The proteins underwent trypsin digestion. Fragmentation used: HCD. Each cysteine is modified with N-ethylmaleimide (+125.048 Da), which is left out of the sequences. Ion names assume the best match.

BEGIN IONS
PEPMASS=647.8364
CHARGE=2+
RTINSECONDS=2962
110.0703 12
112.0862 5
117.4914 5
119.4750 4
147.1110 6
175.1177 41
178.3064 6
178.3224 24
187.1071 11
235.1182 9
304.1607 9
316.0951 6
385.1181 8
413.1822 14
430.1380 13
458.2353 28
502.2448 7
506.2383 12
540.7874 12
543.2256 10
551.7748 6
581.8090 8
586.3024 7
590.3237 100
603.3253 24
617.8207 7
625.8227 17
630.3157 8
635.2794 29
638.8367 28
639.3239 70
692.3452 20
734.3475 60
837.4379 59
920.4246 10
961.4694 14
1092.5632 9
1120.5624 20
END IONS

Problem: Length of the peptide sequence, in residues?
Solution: Peptide length = 11 residues.

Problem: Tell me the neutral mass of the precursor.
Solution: Taking the proton mass 1.00728 off the m/z and then multiplying by 2 gives 1293.658 Da.

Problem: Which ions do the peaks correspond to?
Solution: 590.32 y10++ | 639.32 parent-NH3++ | 837.44 y7 | 175.12 y1 | 458.24 b4 | 638.84 parent-H2O++ | 603.33 y5 | 692.35 b6 | 1120.56 b10 | 540.79 y9++ | 110.07 Imm-H | 187.11 a2 | 235.12 int. PH | 1092.56 a10 | 581.81 y10-NH3++ | 502.24 b9-H2O++ | 586.30 y5-NH3 | 551.77 b10-H2O++ | 112.09 Imm-R-NH3

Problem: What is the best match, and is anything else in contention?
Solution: DVSRPHPMTVR - 0.99

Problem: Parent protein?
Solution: 5-methyltetrahydropteroyltriglutamate--homocysteine S-methyltransferase (Rt10032_c10g4171, A0A511KL18, Rhodotorula toruloides), residues 536 to 546 (other genes whose proteins hold it: 3).

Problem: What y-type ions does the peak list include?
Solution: y1, y5, y7, y9 and y10.